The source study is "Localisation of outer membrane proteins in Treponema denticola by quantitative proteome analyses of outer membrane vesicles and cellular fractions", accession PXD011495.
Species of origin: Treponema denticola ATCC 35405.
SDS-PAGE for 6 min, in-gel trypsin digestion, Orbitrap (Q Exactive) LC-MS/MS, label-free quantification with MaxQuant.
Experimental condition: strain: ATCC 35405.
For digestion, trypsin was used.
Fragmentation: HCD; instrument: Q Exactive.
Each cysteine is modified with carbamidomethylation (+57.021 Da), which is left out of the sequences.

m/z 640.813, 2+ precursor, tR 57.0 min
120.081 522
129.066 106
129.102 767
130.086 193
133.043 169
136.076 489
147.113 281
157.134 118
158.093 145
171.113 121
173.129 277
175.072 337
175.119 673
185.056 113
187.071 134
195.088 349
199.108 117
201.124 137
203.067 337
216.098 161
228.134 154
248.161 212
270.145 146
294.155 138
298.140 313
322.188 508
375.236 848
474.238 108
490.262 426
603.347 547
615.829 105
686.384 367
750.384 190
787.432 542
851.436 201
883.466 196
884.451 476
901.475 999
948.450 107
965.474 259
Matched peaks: 175.119 y1 +R, 375.236 y3 +SL, 490.262 y4 +D, 603.347 y5 +L, 750.384 y6 +M(+15.99), 851.436 y7 +T, 965.474 y8 +N, 203.067 b2 +DS, 158.093 y1-NH3, 686.384 y6-CH4SO, 787.432 y7-CH4SO, 901.475 y8-CH4SO, 948.450 y8-NH3, 474.238 y8-H2O++, 185.056 b2-H2O, 298.140 b3-H2O, 175.072 a2
Ranking:
- DSINTM(+15.99)LDSLR: firm
Mods: oxidation on M6; Chemical formula: C51H89N15O21S; Calculated monoisotopic mass: 1279.6078 Da; Bonds covered: 8 of 10; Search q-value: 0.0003; Source protein: proton-translocating NAD(P)(+) transhydrogenase (pntB, Q73NG4); Residues: 476-486; Protein's organism: Treponema denticola; Stretches of unproven order: D1-S2, S9-L10